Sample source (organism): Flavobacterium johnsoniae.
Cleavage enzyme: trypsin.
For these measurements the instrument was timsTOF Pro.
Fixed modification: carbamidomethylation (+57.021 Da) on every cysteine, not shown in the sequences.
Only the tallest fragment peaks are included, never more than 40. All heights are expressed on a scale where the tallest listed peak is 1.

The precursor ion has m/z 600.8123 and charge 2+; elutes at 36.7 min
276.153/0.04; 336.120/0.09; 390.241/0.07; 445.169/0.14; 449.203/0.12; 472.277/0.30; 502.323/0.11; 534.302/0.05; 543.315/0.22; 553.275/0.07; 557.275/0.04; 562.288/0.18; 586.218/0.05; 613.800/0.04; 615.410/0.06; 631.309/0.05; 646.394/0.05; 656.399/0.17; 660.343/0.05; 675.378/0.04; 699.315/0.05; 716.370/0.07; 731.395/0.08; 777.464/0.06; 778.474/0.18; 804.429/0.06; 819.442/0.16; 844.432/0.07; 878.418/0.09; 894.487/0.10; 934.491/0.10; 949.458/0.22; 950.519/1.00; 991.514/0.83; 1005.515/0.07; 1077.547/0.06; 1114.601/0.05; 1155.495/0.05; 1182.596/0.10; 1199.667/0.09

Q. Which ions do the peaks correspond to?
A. 276.153 is y2 +EK; 502.323 is y4 +II; 615.410 is y5 +L; 778.474 is y6 +Y; 950.519 is y8 +GD; 586.218 is b5; 336.120 is int(YGD); 390.241 is int(YLI); 449.203 is int(GDYL)

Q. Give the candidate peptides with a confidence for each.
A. SYGDYLIIEK (99%)

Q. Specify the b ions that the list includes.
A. b5.

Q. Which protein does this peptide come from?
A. DUF2723 domain-containing protein (SAMN05444388_101302, A0A1M6RAS5), residues 489 to 498.

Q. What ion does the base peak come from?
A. m/z 950.519 is y8: the last 8 residues (GDYLIIEK), charge 1+.